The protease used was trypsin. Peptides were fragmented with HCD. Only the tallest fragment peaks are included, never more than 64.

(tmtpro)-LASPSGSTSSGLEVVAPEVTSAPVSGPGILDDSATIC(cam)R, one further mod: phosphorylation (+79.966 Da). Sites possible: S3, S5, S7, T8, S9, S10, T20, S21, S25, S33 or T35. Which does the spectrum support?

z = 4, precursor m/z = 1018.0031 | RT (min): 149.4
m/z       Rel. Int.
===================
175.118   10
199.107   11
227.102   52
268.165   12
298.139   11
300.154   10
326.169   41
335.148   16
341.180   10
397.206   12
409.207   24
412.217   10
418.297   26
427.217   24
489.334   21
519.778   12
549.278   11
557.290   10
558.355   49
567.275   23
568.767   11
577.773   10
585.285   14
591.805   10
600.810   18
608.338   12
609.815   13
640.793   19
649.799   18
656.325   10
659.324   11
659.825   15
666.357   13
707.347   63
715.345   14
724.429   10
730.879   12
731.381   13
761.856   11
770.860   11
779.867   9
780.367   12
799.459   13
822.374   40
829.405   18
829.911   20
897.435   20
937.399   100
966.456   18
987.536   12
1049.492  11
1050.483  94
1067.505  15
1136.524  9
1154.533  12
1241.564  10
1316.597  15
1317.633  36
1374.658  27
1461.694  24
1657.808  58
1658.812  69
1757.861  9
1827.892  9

Modified at S3: (tmtpro)-LAS(ph)PSGSTSSGLEVVAPEVTSAPVSGPGILDDSATIC(cam)R. With the modification on S3 there is a fit to b3+ at 656.325 and y34++ at 1658.812; with it on S5 there is not. Agreement with b3+ at 656.325, b6+ at 897.435 and y34++ at 1658.812 is found for S3 but not for S7. The signal assigned to b3+ at 656.325, b6+ at 897.435 and y34++ at 1658.812 is compatible with S3 and not with T8.

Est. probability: 0.99
Labelled peaks: 175.118 y1+, 199.107 int PE-CO, 227.102 int PE, 268.165 int VAP, 298.139 int APE, 300.154 int GLE, 326.169 int PEV, 335.148 y2+, 341.180 int PVSG, 397.206 int VAPE, 418.297 b1+, 427.217 int PEVT, 489.334 b2+, 549.278 y4+, 558.355 b3-H3PO4+, 585.285 int PEVTSA, 656.325 b3+, 659.324 y12++, 659.825 y12++ M+1, 707.347 y6+, 799.459 b6-H3PO4+, 822.374 y7+, 829.405 y16++, 829.911 y16++ M+1, 897.435 b6+, 937.399 y8+, 966.456 b7-H2O+, 987.536 b8-H3PO4+, 1050.483 y9+, 1067.505 b8-H2O+, 1154.533 b9-H2O+, 1241.564 b10-H2O+, 1316.597 b11+, 1317.633 y12+, 1374.658 y13+, 1461.694 y14+, 1658.812 y34++, 1827.892 b16+